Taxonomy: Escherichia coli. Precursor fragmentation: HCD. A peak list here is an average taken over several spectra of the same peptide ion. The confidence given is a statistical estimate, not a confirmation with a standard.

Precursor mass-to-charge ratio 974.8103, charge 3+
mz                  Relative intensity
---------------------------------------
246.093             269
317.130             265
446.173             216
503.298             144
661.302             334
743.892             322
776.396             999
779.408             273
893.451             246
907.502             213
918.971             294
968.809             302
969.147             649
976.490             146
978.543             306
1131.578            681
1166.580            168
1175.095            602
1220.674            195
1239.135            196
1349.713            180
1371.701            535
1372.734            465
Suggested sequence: MNAEKSPVNHNVDHEEIAKFEAVASR (prob. 99%)
Calculated mass: 2921.4090 Da
Matched intensity: 68%
Protein match: Ubiquinone biosynthesis O-methyltransferase (ubiG, P17993)
Organism: Escherichia coli
Assignments:
y5	503.298
y7 +FE	779.408
y8 +K	907.502
y9 +A	978.543
y11 +EI	1220.674
y12 +E	1349.713
y13^2+ +H	743.892
y17^2+	976.490
y20^2+ +PVN	1131.578
y21^2+ +S	1175.095
y22^2+ +K	1239.135
b2 +MN	246.093
b3 +A	317.130
b4 +E	446.173
b6 +KS	661.302
y21-NH3^2+	1166.580
p-H2O^3+	968.809
p-NH3^3+	969.147